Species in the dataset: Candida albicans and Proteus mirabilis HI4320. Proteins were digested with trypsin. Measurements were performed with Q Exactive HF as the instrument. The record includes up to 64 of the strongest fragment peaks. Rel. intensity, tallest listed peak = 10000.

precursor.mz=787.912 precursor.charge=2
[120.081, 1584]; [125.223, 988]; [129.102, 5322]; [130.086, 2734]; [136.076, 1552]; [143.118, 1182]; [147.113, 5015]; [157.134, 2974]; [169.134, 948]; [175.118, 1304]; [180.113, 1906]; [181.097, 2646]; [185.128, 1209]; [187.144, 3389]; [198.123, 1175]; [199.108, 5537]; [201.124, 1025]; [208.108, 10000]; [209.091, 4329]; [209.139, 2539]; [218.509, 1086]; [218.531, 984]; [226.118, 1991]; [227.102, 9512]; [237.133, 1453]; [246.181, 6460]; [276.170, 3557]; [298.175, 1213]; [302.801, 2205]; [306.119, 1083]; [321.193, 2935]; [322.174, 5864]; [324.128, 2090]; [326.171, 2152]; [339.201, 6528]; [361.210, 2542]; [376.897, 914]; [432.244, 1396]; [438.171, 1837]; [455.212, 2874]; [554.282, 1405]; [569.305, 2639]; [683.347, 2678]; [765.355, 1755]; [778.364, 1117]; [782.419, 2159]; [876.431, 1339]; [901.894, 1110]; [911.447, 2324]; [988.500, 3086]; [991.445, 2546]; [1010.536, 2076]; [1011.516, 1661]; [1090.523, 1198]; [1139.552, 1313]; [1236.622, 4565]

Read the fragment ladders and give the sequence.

The precursor's neutral mass is 1573.809 Da, given m/z 787.912 and charge 2+.

Stepping through the y ions from the C-terminus, beginning from water plus a proton (19.018):
y1 147.113: +128.095 = K
y2 246.181: +99.068 = V
y3 361.210: +115.029 = D
y4 432.244: +71.034 = A
y5 569.305: +137.061 = H
y6 683.347: +114.042 = N
y7 782.419: +99.072 = V
y8 911.447: +129.028 = E
y10 1139.552: +228.105 = a gap that fits D + L/I, or E + V, or M + P, or N + N (order open)
y11 1236.622: +97.070 = P
How far from the last y ion to MH+? 338.19 = a gap (residues unknown)

b-ion series, N-terminus onward, starting at 1.007 (a proton):
b2 226.118: +225.111 = a gap that fits P + Q (order open)
b3 339.201: +113.083 = L/I

Together the steps give [225.111 Da]LP[228.105 Da]EVNHADVK, with each open stretch written as its mass. L stands for leucine or isoleucine, which have the same mass.

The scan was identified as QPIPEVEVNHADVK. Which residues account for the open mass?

QP accounts for the 225.111 gap (calc. 225.111).
EV accounts for the 228.105 gap (calc. 228.111).
Calculated mass 1573.810 Da; observed 1573.809 Da.

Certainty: firm
Peak labels: 129.102 is y1-H2O | 130.086 is y1-NH3 | 147.113 is y1 | 198.123 is a2 | 199.108 is internal PE-CO | 208.108 is b2-H2O | 209.091 is b2-NH3 | 226.118 is b2 | 227.102 is internal PE | 246.181 is y2 | 321.193 is b3-H2O | 322.174 is b3-NH3 | 324.128 is internal HAD | 326.171 is internal PEV | 339.201 is b3 | 361.210 is y3 | 432.244 is y4 | 438.171 is internal NHAD | 455.212 is internal PEVE | 554.282 is internal PEVEV | 569.305 is y5 | 683.347 is y6 | 782.419 is y7 | 911.447 is y8 | 988.500 is b9-H2O | 1010.536 is y9 | 1139.552 is y10 | 1236.622 is y11